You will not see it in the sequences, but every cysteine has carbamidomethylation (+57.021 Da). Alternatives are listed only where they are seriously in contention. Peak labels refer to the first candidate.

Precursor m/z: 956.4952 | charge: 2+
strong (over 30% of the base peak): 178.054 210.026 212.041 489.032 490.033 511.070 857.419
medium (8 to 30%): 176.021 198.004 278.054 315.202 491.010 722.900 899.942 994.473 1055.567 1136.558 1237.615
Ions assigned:
- 315.202: y3+
- 857.419: y8+
- 994.473: y9+
- 1136.558: y11+
- 1237.615: y12+
- 899.942: y17++
- 1055.567: b10+
Leading candidate: LKAAQYTAAHPGEVCPAK - highly likely, 90%
PTMs: only the fixed ones; Chemical formula: C84H134N24O25S; Monoisotopic mass: 1910.9673 Da; Precursor mass error: +4.5 ppm; Share of listed intensity explained: 32%; Backbone bonds with an ion: 6 of 17; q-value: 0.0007; Source protein: Alkyl hydroperoxide reductase C (ahpC, Q02UU0); Residues: 152-169; Precursor neutral mass: 1910.976 Da; Residues whose order the peaks leave open: K2-Y6, P11-C15, P16-K18

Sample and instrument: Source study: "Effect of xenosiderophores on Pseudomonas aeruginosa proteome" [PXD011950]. Species: Pseudomonas aeruginosa PAO1. Recorded for this sample: strain: PAO1; material: cell lysate; medium: iron-starvation medium. Proteins were cut into peptides with trypsin. MS/MS acquired on Q Exactive.